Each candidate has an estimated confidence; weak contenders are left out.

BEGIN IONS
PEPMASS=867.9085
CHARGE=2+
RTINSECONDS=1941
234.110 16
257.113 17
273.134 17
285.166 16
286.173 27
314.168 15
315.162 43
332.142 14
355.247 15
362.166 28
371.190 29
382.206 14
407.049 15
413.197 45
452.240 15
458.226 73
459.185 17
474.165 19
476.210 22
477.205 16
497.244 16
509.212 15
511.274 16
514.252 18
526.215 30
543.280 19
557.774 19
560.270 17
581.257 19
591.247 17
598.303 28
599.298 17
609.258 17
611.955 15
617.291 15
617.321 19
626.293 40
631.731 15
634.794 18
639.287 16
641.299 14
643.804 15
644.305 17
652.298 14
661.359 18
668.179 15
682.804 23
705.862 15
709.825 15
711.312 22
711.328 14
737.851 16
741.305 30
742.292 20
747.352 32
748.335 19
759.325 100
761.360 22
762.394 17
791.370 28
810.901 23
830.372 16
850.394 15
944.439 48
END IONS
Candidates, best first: {"DVVGSWFGKPGENQTN": "near certain, 99%"}
PTMs: none
Elemental formula: C76H111N21O26
Precursor mass error: +0.9 ppm
Intensity explained: 40%
Backbone bonds with an ion: 9 of 15
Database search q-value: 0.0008
From protein: LIM domain-containing protein A-like isoform X1 (LOC101511316, A0A1S2Z626)
Protein positions: 869-884
Precursor neutral mass: 1733.802 Da
Cleavage: one end was not made by the enzyme
Order not shown by the fragments: D1-V3, G8-K9, P10-E12, T15-N16
Fragment matches: 234.110 (y2), 286.173 (a3), 314.168 (b3), 362.166 (y3), 371.190 (b4), 458.226 (b5), 459.185 (y4-NH3), 476.210 (y4), 626.293 (b6-H2O), 639.287 (y11²⁺), 644.305 (b6), 682.804 (y12²⁺), 711.328 (y13²⁺), 741.305 (y7-H2O), 742.292 (y7-NH3), 759.325 (y7), 791.370 (b7), 830.372 (b8-H2O), 944.439 (y9)

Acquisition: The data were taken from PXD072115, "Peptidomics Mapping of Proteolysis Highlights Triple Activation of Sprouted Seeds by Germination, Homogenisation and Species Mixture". The study examines how germination, homogenisation of sprouts and co-incubation of homogenates from different species enhance proteolysis of seed proteins. Peptides released from chickpea, lentil, mung bean and broccoli were profiled in soaked seeds, sprouted seeds, and homogenised sprouts incubated alone or mixed with other species. Spectra from timsTOF Pro.